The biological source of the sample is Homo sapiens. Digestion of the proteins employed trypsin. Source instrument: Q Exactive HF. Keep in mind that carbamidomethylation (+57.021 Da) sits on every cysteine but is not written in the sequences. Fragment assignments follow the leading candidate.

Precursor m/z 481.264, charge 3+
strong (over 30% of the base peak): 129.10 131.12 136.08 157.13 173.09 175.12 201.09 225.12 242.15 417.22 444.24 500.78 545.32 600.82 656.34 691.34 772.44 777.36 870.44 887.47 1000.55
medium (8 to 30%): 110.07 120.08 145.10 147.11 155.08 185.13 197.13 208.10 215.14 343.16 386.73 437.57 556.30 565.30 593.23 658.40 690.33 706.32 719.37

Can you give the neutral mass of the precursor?
First m/z − 1.00728, then × 3: 1440.770 Da.

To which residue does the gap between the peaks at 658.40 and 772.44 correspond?
Subtraction gives 114.04, which matches the residue mass of asparagine (N) (114.04).

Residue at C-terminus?
R (arginine).

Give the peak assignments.
173.09	internal-AE-CO
175.12	y1
201.09	internal-AE
225.12	b2-NH3
242.15	b2
343.16	internal-IDN
386.73	y6++
417.22	y3
444.24	y7++
500.78	y8++
545.32	y4
556.30	y9-H2O++
565.30	y9++
600.82	y10++
656.34	y11-NH3++
658.40	y5
772.44	y6
870.44	y7-NH3
887.47	y7
1000.55	y8

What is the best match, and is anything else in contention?
#1 LQAEIDNIKNQR, very strong

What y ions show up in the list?
y1, y3, y4, y5, y6, y7, y8, y9 and y10.

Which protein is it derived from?
Keratin, type II cytoskeletal 7 (KRT7, P08729), residues 318 to 329.